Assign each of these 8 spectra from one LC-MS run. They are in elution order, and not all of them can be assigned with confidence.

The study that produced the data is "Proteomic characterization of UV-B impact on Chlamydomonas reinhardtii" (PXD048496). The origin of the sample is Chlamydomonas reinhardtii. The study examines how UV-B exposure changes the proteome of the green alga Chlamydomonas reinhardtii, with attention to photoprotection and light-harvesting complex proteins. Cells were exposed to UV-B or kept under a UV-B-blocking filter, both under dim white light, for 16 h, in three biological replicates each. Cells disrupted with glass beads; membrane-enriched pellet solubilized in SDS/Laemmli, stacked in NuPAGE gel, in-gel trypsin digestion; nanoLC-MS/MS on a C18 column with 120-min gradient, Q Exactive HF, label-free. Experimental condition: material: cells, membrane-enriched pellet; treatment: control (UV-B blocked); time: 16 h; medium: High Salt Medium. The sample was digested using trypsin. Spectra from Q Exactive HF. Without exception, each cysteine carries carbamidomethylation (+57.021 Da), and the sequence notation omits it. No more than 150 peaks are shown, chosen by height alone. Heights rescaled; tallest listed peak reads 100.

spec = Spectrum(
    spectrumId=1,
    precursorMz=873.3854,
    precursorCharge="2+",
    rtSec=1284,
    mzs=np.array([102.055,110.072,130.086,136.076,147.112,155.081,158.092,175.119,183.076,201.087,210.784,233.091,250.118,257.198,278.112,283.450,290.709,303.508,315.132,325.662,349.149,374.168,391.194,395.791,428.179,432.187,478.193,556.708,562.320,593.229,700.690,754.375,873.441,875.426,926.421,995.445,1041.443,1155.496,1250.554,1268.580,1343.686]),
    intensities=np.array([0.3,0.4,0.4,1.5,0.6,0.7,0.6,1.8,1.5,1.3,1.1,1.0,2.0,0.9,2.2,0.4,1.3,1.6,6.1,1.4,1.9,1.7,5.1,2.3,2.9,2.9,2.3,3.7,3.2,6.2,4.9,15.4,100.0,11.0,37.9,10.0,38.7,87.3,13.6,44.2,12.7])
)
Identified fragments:
102.055: a1+
136.076: imm(Y)
158.092: y1-NH3+
175.119: y1+
183.076: b2-H2O+
201.087: b2+
250.118: int. NY-CO
278.112: int. NY
315.132: b3+
349.149: int. ANY
374.168: y3-NH3+
391.194: y3+
478.193: b4+
754.375: y6+
926.421: y8+
1041.443: y9+
1155.496: y10+
1250.554: y11-H2O+
1268.580: y11+
Candidate: EANYLNN[+0.9840]GDYTVSER - near certain
Modified residues: deamidation on N7
Chemical formula: C73H108N20O30
Intensity explained: 61%
Cleavages seen: 9 of 14
Neutral mass: 1744.756 Da
Order taken from the database: E1-A2, G8-D9, Y10-V12, S13-E14

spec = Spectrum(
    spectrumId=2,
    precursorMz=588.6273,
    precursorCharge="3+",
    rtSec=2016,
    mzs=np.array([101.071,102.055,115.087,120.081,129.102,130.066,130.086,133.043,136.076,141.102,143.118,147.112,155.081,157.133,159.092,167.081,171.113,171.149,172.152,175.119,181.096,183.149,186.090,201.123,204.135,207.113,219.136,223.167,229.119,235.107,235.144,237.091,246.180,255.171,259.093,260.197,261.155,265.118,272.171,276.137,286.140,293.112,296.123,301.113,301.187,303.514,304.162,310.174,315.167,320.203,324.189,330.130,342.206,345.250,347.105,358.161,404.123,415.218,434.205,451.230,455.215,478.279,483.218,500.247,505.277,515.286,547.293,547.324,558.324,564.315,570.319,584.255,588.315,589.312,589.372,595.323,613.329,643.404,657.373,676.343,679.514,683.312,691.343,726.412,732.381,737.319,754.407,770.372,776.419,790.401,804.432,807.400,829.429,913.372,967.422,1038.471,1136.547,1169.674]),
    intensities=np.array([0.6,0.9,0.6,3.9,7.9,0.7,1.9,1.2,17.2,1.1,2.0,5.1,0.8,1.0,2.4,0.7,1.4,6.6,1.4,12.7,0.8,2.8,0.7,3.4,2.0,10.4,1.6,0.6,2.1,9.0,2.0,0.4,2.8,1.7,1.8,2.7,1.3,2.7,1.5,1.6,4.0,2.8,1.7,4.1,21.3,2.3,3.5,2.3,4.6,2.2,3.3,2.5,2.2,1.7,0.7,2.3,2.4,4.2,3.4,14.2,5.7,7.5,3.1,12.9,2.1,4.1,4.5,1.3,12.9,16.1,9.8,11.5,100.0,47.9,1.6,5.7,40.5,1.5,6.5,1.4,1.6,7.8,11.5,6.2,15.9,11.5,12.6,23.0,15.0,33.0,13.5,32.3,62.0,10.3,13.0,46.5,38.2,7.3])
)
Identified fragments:
101.071: imm(Q)
102.055: imm(E)
120.081: imm(F)
133.043: imm(C(cam))
175.119: y1+
301.113: int. N[+0.9840]GQ
304.162: y2+
315.167: b3+
404.123: int. CNE
434.205: y3-NH3+
451.230: y3+
483.218: b5-NH3+
500.247: b5+
547.293: y4-NH3+
564.315: y4+
595.323: b6-H2O+
613.329: b6+
726.412: b7+
807.400: y6+
967.422: y7+
1038.471: y8+
Candidate: KAN[+0.9840]GQIIACNEIFER - likely
Neutral mass: 1762.860 Da

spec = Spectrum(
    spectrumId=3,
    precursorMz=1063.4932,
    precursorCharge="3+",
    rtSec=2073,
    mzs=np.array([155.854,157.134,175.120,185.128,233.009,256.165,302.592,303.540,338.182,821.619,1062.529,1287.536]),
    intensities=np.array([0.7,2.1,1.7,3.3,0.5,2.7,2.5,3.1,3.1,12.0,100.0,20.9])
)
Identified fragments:
157.134: a2+
175.120: y1+
185.128: b2+
256.165: b3+
338.182: y2+
1287.536: y24++
Candidate: ALASTGLSASDVNYVNAHATSTQAGDM[+15.9949]AEYR selected as M+1 - toss-up
Neutral mass: 3187.458 Da (M+1 peak)

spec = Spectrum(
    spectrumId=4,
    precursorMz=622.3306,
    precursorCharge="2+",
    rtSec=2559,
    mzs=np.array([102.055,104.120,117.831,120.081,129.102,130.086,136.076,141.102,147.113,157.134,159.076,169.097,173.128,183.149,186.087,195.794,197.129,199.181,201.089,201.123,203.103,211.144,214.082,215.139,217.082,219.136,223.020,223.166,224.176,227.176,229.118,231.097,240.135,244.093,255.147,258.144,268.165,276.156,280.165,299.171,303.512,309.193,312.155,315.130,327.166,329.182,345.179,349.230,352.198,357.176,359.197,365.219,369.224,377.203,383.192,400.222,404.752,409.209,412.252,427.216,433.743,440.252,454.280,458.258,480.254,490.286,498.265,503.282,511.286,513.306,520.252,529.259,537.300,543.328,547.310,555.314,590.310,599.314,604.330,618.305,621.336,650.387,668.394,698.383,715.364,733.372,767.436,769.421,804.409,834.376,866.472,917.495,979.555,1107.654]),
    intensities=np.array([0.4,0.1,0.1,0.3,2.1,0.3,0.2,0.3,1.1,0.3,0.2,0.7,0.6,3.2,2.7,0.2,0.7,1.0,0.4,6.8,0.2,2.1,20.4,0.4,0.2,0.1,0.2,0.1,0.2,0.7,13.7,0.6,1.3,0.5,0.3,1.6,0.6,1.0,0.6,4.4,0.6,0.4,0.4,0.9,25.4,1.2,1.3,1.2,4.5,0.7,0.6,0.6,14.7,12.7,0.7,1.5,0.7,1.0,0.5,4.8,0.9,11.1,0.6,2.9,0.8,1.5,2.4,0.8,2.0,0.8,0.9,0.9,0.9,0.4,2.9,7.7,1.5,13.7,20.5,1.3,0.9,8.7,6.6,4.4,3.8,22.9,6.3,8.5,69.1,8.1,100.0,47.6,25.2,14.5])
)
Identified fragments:
102.055: imm(E)
129.102: y1-H2O+
130.086: y1-NH3+
147.113: y1+
186.087: a3+
197.129: int. IT-H2O
199.181: int. LL-CO
201.089: int. AE
203.103: int. TE-CO
214.082: b3+
215.139: int. IT
227.176: int. LL
231.097: int. TE
244.093: int. EGG
258.144: y2-H2O+
276.156: y2+
299.171: a4+
315.130: int. AEGG
327.166: b4+
329.182: int. GGIT
357.176: int. EGGI
377.203: y3+
412.252: a5+
440.252: b5+
490.286: y4+
511.286: b6+
547.310: y5+
604.330: y6+
715.364: y7-H2O+
733.372: y7+
804.409: y8+
917.495: y9+
Candidate: [+27.9949]-GGALLAEGGITEK - very likely
Modified residues: formylation on the N-terminus
Chemical formula: C53H90N14O20
Intensity explained: 48%
Cleavages seen: 10 of 12
Neutral mass: 1242.647 Da
Order taken from the database: G1-A3

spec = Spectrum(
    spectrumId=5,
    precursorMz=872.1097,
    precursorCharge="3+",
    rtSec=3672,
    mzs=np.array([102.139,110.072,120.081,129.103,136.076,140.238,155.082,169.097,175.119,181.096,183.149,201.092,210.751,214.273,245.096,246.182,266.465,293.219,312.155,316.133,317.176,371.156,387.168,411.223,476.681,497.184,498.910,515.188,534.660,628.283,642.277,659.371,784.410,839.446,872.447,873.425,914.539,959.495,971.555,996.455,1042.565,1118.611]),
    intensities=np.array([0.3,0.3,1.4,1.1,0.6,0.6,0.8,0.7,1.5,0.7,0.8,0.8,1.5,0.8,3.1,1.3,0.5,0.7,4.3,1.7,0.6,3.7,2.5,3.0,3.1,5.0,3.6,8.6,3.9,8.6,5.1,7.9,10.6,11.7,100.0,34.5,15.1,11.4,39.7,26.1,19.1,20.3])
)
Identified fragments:
110.072: imm(H)
120.081: imm(F)
129.103: y1-H2O+
245.096: int. PM[+15.9949]
246.182: y2+
316.133: int. PM[+15.9949]A
387.168: int. PM[+15.9949]AA
659.371: y6+
914.539: y9+
971.555: y10+
996.455: b10+
1118.611: y11+
Candidate: LAHCAGAEVSPM[+15.9949]AALFGGVVGQEVVK selected as M+1 - toss-up
Neutral mass: 2613.307 Da (M+1 peak)

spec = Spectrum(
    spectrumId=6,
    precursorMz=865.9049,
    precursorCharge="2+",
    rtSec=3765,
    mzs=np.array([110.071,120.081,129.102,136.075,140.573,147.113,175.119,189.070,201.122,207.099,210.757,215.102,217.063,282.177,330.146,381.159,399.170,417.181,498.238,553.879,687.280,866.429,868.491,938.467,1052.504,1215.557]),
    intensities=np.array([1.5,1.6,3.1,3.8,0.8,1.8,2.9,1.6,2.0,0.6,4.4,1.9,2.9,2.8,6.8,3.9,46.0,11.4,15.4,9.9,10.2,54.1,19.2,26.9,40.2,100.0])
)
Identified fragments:
120.081: imm(F)
129.102: y1-H2O+
136.075: imm(Y)
147.113: y1+
189.070: a2+
201.122: int. LS
217.063: b2+
330.146: b3+
399.170: b4-H2O+
417.181: b4+
498.238: b5-H2O+
938.467: y8+
1052.504: y9+
1215.557: y10+
Candidate: [+27.9949]-GMLSVYNSFNEADKK - very likely
Modified residues: formylation on the N-terminus
Chemical formula: C75H115N19O26S
Intensity explained: 70%
Cleavages seen: 7 of 14
Neutral mass: 1729.795 Da
Order taken from the database: G1-M2, S8-K14

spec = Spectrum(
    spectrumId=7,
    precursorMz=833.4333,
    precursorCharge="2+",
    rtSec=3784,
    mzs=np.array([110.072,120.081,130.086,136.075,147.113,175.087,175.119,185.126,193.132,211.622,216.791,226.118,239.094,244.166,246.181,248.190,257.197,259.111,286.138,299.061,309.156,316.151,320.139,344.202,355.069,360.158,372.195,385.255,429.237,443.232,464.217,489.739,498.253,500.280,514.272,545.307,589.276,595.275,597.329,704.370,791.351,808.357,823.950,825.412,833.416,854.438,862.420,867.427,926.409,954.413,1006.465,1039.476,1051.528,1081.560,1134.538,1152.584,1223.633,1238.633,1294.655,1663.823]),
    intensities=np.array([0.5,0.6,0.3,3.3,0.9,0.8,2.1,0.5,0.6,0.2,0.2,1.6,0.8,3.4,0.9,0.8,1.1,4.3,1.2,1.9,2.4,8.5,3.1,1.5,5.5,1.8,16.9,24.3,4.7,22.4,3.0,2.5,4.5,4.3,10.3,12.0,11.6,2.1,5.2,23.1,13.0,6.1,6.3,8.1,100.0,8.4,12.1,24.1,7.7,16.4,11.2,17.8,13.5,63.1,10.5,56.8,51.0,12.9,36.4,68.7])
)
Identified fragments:
110.072: imm(H)
130.086: y1-NH3+
147.113: y1+
246.181: y2+
259.111: b2+
344.202: a3+
372.195: b3+
443.232: b4+
514.272: b5+
854.438: y7+
1081.560: y10+
1152.584: y11+
1223.633: y12+
1294.655: y13+
Candidate: [+27.9949]-MVLAAAGAVNHDELVK - likely
Neutral mass: 1664.852 Da

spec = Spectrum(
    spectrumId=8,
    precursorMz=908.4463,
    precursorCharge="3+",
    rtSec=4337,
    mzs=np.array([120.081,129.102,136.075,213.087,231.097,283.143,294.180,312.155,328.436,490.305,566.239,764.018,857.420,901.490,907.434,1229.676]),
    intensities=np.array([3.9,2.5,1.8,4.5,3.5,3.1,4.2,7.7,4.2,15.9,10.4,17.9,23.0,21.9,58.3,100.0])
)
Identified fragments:
120.081: imm(F)
129.102: y1-H2O+
213.087: b2-H2O+
231.097: b2+
294.180: y2+
312.155: b3-H2O+
490.305: y4+
1229.676: y12+
Candidate: ETVVDGFGPDDDFVAGGPTDIKPVFK selected as M+1 - toss-up
Neutral mass: 2722.317 Da (M+1 peak)